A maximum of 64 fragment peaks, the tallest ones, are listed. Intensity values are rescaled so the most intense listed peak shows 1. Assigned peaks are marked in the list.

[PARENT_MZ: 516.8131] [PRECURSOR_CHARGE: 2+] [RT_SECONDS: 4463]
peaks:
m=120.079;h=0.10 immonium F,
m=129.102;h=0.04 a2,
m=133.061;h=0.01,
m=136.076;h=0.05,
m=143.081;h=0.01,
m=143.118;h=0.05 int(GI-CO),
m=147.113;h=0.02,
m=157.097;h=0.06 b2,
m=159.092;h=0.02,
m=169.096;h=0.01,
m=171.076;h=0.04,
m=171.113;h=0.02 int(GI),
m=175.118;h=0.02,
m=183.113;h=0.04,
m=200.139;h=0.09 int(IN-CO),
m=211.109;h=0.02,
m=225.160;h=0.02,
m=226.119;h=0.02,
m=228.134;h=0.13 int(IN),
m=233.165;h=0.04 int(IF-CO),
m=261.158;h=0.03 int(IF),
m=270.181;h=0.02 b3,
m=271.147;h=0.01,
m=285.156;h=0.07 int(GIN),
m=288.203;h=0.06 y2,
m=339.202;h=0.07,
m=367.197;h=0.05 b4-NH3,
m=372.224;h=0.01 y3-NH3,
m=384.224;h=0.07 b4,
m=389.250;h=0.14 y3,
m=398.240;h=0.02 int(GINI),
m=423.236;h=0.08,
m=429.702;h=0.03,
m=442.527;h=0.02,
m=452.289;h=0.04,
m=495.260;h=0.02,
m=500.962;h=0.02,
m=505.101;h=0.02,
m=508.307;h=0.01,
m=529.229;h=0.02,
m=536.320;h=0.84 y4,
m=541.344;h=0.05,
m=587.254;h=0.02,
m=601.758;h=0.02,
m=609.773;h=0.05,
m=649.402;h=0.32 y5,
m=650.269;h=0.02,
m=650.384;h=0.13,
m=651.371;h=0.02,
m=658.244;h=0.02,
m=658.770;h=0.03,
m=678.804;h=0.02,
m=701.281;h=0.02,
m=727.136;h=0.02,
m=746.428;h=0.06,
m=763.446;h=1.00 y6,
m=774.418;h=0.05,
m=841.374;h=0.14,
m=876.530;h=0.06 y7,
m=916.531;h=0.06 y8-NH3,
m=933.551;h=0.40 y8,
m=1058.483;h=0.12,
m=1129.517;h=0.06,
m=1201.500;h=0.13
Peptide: VGINIFTRL
Reliability: 0.99
PTMs: none; Elemental formula: C48H81N13O12; Calculated monoisotopic mass: 1031.6128 Da; Intensity explained: 70%; Bond coverage: 7 of 8; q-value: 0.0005; Protein's organism: Gallus gallus; Measured neutral mass: 1031.612 Da; Order not fixed by the main ion series: R8-L9

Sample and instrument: Species in the dataset: Homo sapiens and Mus musculus. The proteins had been digested by trypsin. Spectra from Q Exactive.